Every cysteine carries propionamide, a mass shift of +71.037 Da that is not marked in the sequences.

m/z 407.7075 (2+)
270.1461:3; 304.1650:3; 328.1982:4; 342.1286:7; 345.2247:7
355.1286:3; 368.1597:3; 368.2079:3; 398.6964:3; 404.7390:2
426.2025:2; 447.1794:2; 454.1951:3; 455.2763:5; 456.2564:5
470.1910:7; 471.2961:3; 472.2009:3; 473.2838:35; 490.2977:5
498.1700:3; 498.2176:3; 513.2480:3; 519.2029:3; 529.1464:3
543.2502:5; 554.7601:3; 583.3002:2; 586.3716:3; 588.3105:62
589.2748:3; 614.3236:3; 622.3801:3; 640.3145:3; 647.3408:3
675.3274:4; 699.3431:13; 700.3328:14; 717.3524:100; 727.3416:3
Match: PEDQVAR
Certainty: 98%
Elemental formula: C33H55N11O13; Error: +2.9 ppm; Matched intensity: 76%; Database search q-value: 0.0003; Species: Homo sapiens; Precursor neutral mass: 813.400 Da; Cleavage: one end was not made by the enzyme; Residues the ladder does not order: V5-R7
Explained peaks:
mz,ion
328.1982,y3-NH3
342.1286,b3
345.2247,y3
455.2763,y4-H2O
456.2564,y4-NH3
470.1910,b4
472.2009,int EDQV
473.2838,y4
588.3105,y5
699.3431,y6-H2O
700.3328,y6-NH3
717.3524,y6

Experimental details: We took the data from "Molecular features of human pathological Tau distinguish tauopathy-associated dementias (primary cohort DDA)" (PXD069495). Sampled organism(s): Homo sapiens. Sample details: material: cerebral cortex; clinical group: chronic traumatic encephalopathy; extract: sarkosyl-insoluble fraction. Digestion was done with trypsin. Note that the instrument was timsTOF Pro.